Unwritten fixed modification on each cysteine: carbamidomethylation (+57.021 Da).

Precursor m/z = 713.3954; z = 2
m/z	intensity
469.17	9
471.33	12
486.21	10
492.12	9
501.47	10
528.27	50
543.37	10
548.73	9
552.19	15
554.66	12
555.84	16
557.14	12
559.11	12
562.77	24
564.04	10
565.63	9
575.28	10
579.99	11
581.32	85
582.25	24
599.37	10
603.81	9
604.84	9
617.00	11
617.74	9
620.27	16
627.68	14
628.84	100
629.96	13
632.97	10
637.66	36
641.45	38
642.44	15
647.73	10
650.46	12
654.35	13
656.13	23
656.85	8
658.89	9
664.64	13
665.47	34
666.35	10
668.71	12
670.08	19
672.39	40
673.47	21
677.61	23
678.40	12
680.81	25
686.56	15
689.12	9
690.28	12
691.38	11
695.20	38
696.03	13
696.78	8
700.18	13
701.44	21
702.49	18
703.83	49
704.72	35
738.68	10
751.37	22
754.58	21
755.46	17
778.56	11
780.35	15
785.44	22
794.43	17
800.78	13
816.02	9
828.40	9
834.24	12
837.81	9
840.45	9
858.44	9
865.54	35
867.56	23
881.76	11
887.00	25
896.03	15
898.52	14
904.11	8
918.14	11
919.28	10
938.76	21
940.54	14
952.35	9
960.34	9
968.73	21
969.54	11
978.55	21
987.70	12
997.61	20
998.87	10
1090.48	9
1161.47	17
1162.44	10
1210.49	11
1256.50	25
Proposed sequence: DADWALLIGAKPR (0.99)
Molecular formula: C65H104N18O18
Calculated monoisotopic mass: 1424.7776 Da
Matched intensity: 17%
Bond coverage: 6 of 12
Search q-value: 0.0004
Protein: malate dehydrogenase (NADP(+)) (KP509_19G013200, A0A8T2SM15)
Residues: 191-203
Measured neutral mass: 1424.776 Da
Assigned peaks:
471.33: y4
528.27: y5
641.45: y6
754.58: y7
867.56: y8
938.76: y9
559.11: b5
672.39: b6
785.44: b7
898.52: b8
654.35: b6-H2O
642.44: y6 isotope
673.47: b6 isotope

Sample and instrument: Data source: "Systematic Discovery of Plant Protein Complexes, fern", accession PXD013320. Taxon: Ceratopteris richardii. Sample conditions: run type: fraction series; material: frond extract; extract: native extract, size exclusion chromatography. Enzymatic digestion was performed using trypsin. What were the spectra measured on? Orbitrap Fusion. The fragment scans are low resolution (about ±0.5 m/z).